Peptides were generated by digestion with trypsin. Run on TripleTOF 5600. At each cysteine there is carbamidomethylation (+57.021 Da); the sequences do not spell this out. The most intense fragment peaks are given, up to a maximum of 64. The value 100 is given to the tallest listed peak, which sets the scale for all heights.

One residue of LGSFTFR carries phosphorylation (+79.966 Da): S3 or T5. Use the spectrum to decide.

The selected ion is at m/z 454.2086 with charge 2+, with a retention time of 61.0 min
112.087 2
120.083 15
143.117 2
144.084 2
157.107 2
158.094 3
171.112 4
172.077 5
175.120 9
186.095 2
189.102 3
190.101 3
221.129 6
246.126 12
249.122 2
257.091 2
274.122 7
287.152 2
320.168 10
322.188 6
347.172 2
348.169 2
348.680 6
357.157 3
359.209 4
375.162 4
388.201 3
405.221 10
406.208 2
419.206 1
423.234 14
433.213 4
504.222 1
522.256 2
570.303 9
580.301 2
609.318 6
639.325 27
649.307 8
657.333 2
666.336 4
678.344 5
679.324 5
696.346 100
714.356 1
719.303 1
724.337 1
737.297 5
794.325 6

A modification at S3 accounts for y3 at 423.234 and y4 at 570.303, whereas one at T5 does not. S3 carries the modification: LGS[Phospho]FTFR.

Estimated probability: 99%
Marked peaks: {"y6-H3PO4": 696.346, "y5-H3PO4": 639.325, "F immonium": 120.083, "y3": 423.234, "precursor-H3PO4 2+": 405.221, "y5-H3PO4 2+": 320.168, "y1": 175.120, "y4": 570.303, "int. FT-CO": 221.129, "y6": 794.325, "y2": 322.188, "y6-H3PO4 2+": 348.680, "y5": 737.297, "b2": 171.112, "y1-NH3": 158.094, "a2": 143.117, "y1-H2O": 157.107, "int. FT": 249.122, "y3-NH3": 406.208, "R-NH3 immonium": 112.087, "y5-H2O": 719.303}